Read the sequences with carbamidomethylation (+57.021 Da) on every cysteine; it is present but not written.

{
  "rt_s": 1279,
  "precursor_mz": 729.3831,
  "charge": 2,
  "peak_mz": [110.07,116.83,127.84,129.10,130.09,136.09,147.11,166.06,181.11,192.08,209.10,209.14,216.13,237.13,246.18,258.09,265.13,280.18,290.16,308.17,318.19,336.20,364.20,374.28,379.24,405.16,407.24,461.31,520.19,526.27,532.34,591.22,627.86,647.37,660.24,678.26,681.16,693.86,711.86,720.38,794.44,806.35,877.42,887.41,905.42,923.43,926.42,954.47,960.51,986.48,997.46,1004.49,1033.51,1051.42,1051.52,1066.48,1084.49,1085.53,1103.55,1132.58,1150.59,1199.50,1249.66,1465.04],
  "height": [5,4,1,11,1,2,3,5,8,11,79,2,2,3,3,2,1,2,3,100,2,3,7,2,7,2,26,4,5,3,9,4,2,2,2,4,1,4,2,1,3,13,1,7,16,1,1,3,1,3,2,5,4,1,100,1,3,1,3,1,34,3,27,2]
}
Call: AHVVPCFDASKVK, probability 99%
Mods: only the fixed ones
Calculated monoisotopic mass: 1456.7497 Da
Bonds covered: 12 of 12
Protein's organism: Homo sapiens
Measured neutral mass: 1456.752 Da
Order not fixed by the main ion series: none
Assigned peaks: 110.07 is imm H, 129.10 is y1-H2O, 130.09 is y1-NH3, 147.11 is y1, 181.11 is a2, 209.10 is b2, 209.14 is internal HV-CO, 216.13 is internal SK, 237.13 is internal HV, 246.18 is y2, 258.09 is internal PC, 280.18 is a3, 290.16 is b3-H2O, 308.17 is b3, 336.20 is internal HVV, 374.28 is y3, 379.24 is a4, 405.16 is internal PCF, 407.24 is b4, 461.31 is y4, 520.19 is internal PCFD, 526.27 is y9 2+, 532.34 is y5, 591.22 is internal PCFDA, 647.37 is y6, 678.26 is internal PCFDAS, 693.86 is y12 2+, 794.44 is y7, 926.42 is b8, 954.47 is y8, 997.46 is b9, 1033.51 is y9-H2O, 1051.52 is y9, 1066.48 is b10-H2O, 1084.49 is b10, 1132.58 is y10-H2O, 1150.59 is y10, 1249.66 is y11

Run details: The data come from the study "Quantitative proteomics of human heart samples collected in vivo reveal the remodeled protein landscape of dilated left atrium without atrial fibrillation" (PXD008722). organism=Homo sapiens. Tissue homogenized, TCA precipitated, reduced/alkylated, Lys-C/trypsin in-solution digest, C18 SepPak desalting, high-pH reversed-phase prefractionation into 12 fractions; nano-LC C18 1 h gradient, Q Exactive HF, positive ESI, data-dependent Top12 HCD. Sample details: material: right atrium biopsy; clinical group: mitral valve regurgitation; fraction: 7. The protease used was trypsin. Precursor fragmentation: HCD.